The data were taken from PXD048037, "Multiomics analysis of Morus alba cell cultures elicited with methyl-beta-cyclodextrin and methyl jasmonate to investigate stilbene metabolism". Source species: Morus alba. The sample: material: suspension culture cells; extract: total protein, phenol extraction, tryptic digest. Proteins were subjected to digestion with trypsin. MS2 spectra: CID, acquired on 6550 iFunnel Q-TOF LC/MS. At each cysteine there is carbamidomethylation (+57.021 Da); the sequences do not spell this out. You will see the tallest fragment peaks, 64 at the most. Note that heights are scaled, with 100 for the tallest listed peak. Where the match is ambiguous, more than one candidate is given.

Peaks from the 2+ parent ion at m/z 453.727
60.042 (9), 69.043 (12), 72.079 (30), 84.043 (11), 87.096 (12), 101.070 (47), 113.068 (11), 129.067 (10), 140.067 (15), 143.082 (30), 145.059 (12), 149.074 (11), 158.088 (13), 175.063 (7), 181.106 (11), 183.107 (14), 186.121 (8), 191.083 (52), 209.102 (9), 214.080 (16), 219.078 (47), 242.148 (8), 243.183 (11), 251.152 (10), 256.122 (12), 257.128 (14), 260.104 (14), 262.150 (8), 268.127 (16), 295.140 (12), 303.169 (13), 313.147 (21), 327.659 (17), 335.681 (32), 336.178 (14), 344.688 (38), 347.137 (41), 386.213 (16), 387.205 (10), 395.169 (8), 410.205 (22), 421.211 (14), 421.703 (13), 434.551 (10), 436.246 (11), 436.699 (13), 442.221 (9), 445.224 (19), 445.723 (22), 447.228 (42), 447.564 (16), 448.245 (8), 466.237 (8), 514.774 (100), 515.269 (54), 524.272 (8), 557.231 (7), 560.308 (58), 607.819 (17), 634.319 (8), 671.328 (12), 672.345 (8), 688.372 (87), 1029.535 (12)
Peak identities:
| m/z | ion |
|---|---|
| 262.150 | y(2) |
| 447.228 | y(4) |
| 560.308 | y(5) |
| 688.372 | y(6) |
| 344.688 | y(6)^2 |
| 410.205 | y(7)^2 |
| 219.078 | b(2) |
| 347.137 | b(3) |
| 158.088 | y(1)-NH3 |
| 335.681 | y(6)-H2O^2 |
| 336.178 | y(6)-NH3^2 |
| 557.231 | b(5)-NH3 |
| 191.083 | a(2) |
| 84.043 | imm Q-NH3 |
| 101.070 | imm Q |
Proposed sequence: SMQLNASR
Posterior probability: 0.95
Mods: none | Molecular formula: C35H63N13O13S | Calculated mass: 905.4389 Da | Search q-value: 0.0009 | Measured neutral mass: 905.439 Da | Specificity: one end was not made by the enzyme